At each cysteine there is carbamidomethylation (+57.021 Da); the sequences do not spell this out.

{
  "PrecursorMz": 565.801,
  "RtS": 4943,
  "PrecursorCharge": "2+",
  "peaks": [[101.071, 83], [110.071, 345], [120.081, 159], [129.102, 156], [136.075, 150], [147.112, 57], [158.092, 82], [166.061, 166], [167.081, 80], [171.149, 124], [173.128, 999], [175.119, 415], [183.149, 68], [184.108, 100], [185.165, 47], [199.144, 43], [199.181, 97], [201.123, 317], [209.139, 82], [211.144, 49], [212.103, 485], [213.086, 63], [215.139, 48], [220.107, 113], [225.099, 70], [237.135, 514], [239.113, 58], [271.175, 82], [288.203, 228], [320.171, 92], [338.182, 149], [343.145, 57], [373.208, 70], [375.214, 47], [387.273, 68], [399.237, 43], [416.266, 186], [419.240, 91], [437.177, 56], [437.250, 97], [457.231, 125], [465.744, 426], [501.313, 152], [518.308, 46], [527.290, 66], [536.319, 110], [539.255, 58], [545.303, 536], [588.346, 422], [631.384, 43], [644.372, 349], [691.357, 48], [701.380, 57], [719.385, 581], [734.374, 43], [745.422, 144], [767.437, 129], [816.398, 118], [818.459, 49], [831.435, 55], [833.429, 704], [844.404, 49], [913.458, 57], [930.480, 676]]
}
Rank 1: SLPNMSNVIR, probability 0.99
Chemical formula: C47H83N15O15S; Share of listed intensity explained: 56%; Bond coverage: 8 of 9; Protein: Uncharacterized protein (DPMN_102053, A0A9D4R8U3); Position in protein: 253-262; Order not shown by the fragments: S1-L2
Peaks accounted for: {"175.119": "y1", "288.203": "y2", "387.273": "y3", "501.313": "y4", "588.346": "y5", "719.385": "y6", "833.429": "y7", "930.480": "y8", "465.744": "y8++", "201.123": "b2", "158.092": "y1-NH3", "271.175": "y2-NH3", "701.380": "y6-H2O", "816.398": "y7-NH3", "913.458": "y8-NH3", "457.231": "y8-NH3++", "173.128": "a2", "183.149": "int. LP-CO", "184.108": "int. PN-CO", "211.144": "int. LP", "212.103": "int. PN", "343.145": "int. PNM"}

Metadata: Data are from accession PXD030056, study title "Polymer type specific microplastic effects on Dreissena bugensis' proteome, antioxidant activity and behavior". This one is from Dreissena rostriformis bugensis. Sample details: material: digestive gland. Digestion protease: trypsin. Data were collected on Q Exactive HF-X.